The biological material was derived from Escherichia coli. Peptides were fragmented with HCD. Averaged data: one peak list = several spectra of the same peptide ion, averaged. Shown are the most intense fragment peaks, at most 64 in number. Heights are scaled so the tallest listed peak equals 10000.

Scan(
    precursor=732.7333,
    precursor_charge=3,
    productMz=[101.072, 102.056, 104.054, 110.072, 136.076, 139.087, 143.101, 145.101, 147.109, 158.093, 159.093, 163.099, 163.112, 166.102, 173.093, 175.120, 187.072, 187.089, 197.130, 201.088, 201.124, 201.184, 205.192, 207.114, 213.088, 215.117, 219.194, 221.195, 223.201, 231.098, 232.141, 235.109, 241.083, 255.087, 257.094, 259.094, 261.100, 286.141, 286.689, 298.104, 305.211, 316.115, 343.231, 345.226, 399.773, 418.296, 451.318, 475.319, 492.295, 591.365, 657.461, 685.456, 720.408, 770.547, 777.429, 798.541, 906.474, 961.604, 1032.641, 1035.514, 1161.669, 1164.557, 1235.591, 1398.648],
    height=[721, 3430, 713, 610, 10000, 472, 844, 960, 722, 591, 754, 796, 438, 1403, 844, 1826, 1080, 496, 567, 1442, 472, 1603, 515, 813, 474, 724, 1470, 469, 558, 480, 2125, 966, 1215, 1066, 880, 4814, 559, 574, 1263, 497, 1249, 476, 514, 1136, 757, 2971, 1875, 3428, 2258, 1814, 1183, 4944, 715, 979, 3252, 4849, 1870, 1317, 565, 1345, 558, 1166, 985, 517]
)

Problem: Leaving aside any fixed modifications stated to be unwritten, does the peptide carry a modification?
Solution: Yes. Mods: an iTRAQ 8-plex tag on the N-terminus.

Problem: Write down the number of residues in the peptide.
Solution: 17 residues.

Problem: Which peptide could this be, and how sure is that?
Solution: {"[+304.2054]-LGPLLYAEEEGEVFLGR": 0.99}

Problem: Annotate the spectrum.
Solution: {"imm. Y": 136.08, "b4": 685.46, "b5": 798.54, "int. EE": 259.09, "imm. E": 102.06, "b2": 475.32, "y7": 777.43, "b1": 418.30, "y4": 492.30, "y2": 232.14, "y8": 906.47, "y1": 175.12, "y5": 591.37, "int. AE": 201.09, "y9": 1035.51, "b6": 961.60, "tag ion": 305.21, "int. EE-H2O": 241.08, "a4": 657.46, "y10": 1164.56, "y3": 345.23, "int. EG": 187.07, "y11": 1235.59, "a5": 770.55, "int. YA": 235.11, "int. AE-CO": 173.09, "int. YA-CO": 207.11, "y2-NH3": 215.12, "y6": 720.41, "y1-NH3": 158.09, "int. GEV": 286.14, "b7": 1032.64, "y12": 1398.65, "int. EEG-H2O": 298.10, "int. EE-CO": 231.10, "int. EEG": 316.12}

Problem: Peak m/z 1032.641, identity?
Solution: Ion: b7. m/z: 1032.641. Corresponds to the first 7 residues (LGPLLYA), charge 1+.